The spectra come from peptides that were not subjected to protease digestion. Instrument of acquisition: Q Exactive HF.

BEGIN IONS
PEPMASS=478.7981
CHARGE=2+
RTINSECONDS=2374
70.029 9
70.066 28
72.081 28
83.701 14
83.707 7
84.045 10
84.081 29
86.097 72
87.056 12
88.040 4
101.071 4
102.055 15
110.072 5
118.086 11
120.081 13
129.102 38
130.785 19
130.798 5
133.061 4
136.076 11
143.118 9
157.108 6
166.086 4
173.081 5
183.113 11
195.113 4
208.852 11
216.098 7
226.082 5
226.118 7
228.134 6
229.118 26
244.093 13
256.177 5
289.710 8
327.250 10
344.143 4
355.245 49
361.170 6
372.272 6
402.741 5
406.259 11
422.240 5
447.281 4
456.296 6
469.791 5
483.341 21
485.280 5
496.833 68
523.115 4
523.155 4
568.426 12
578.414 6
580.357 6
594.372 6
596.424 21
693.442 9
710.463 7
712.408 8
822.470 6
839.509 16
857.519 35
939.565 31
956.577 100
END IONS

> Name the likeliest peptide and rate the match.
RVVKLNEV
Posterior probability: 0.99

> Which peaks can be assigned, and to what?
- 72.081: imm. V
- 84.045: imm. E-H2O
- 84.081: imm. K-NH3
- 86.097: imm. L/I
- 87.056: imm. N
- 102.055: imm. E
- 118.086: y1
- 229.118: y2-H2O
- 256.177: b2
- 289.710: b5-H2O²⁺
- 327.250: a3
- 344.143: y3-NH3
- 355.245: b3
- 361.170: y3
- 469.791: parent-H2O²⁺
- 483.341: b4
- 568.426: a5
- 578.414: b5-H2O
- 596.424: b5
- 693.442: b6-NH3
- 710.463: b6
- 839.509: b7

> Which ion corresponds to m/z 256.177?
The peak at m/z 256.177 is assigned to b2, which represents the first 2 residues (RV), charge 1+.